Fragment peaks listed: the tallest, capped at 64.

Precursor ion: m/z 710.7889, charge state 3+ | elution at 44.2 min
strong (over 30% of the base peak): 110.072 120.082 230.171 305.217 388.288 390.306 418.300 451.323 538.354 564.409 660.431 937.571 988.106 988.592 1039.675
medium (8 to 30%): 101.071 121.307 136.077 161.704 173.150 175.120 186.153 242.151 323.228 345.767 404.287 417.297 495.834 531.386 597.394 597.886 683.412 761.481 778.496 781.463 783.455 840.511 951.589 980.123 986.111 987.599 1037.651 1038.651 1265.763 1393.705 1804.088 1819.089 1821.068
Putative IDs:
1. [TMTpro]-LLETK[TMTpro]PEFLK[TMTpro] (99%)
Modified residues: a TMTpro tag on the N-terminus, a TMTpro tag on K5 and a TMTpro tag on K10 | Chemical formula: C82[13C]21H171N15[15N]6O25 | Calculated monoisotopic mass: 2129.3282 Da | Precursor error: +7.8 ppm | Matched intensity: 39% | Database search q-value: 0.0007 | From protein: Rho GTPase-activating protein 35 (Arhgap35, Q91YM2) | Protein's organism: Mus musculus
Ion assignments: 120.082 [Imm-F], 305.217 [intact tag], 390.306 [a1+], 418.300 [b1+], 451.323 [y1+], 531.386 [b2+], 564.409 [y2+], 597.394 [b5++], 660.431 [b3+], 761.481 [b4+], 840.511 [y4+], 937.571 [y5+]

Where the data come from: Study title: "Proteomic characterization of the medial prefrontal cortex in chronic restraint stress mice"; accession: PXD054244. Organism(s): Mus musculus. The sample: material: medial prefrontal cortex. The peptides result from digestion with trypsin. Measurements were performed with Orbitrap Fusion Lumos as the instrument.